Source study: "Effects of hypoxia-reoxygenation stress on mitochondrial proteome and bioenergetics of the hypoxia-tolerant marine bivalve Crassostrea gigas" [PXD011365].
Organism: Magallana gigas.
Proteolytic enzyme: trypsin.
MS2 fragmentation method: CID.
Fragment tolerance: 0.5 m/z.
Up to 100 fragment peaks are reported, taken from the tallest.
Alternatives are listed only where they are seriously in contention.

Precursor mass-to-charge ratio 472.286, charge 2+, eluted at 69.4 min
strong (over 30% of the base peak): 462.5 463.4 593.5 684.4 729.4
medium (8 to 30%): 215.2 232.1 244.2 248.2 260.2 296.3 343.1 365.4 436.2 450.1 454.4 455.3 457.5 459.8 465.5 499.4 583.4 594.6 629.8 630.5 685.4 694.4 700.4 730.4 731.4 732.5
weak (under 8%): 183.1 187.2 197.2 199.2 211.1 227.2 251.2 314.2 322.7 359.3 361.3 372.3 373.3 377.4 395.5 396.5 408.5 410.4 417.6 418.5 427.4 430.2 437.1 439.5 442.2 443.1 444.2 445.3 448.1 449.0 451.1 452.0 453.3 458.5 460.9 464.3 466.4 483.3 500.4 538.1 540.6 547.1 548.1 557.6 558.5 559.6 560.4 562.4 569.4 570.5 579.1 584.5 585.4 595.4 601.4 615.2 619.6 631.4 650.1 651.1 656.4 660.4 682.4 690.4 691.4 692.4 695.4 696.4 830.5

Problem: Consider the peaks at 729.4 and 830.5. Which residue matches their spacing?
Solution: The separation is 101.1, consistent with threonine (T) at residue mass 101.0.

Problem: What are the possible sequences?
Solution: LTVMGVVPK
Confidence: 99%

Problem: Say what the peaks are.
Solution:
244.2  y2 +PK
343.1  y3 +V
499.4  y5 +GV
630.5  y6 +M
729.4  y7 +V
365.4  y7^2
830.5  y8 +T
215.2  b2 +LT
314.2  b3 +V
445.3  b4 +M
601.4  b6 +GV
700.4  b7 +V
197.2  b2-18
296.3  b3-18
583.4  b6-18
682.4  b7-18
187.2  a2
463.4  p-18^2
500.4  y5 M+1
584.5  b6-18 M+1
631.4  y6 M+1
730.4  y7 M+1

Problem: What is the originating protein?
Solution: Transient receptor potential cation channel subfamily M member 3 (A0A8W8NHN9), residues 214 to 222; number of other genes with the same peptide: 2.

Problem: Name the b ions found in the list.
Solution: b2, b3, b4, b6 and b7.

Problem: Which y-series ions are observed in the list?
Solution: y2, y3, y5, y6, y7 and y8.

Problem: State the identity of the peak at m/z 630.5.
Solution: mz=630.5; ion=y6; description=the last 6 residues (MGVVPK), charge 1+